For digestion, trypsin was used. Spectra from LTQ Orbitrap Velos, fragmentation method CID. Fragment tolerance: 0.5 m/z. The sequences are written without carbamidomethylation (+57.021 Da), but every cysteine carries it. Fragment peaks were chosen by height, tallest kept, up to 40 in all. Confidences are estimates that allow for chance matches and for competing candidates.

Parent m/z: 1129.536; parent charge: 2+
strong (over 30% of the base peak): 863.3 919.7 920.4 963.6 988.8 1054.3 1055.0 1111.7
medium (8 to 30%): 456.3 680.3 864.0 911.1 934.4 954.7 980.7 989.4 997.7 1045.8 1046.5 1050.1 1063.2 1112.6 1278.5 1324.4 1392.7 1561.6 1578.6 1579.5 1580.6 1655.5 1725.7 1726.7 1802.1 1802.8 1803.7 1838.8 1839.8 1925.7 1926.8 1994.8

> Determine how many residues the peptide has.
Length: 19 residues.

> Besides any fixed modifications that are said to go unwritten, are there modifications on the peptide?
The answer is no.

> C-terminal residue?
It is asparagine (N).

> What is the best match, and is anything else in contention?
QTLIFTTEDDNNWFLSSIN
How sure: confident
Lower-ranked matches: none

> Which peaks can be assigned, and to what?
b4+ (456.3) | y6+ (680.3) | b8+ (934.4) | b11+ (1278.5) | y11+ (1324.4) | b13-NH3+ (1561.6) | b13+ (1578.6) | b13+ isotope (1579.5) | y14+ (1655.5) | b14+ (1725.7) | b14+ isotope (1726.7) | y15+ (1802.8) | y15+ isotope (1803.7) | b15+ (1838.8) | b15+ isotope (1839.8) | b17-H2O+ (1994.8)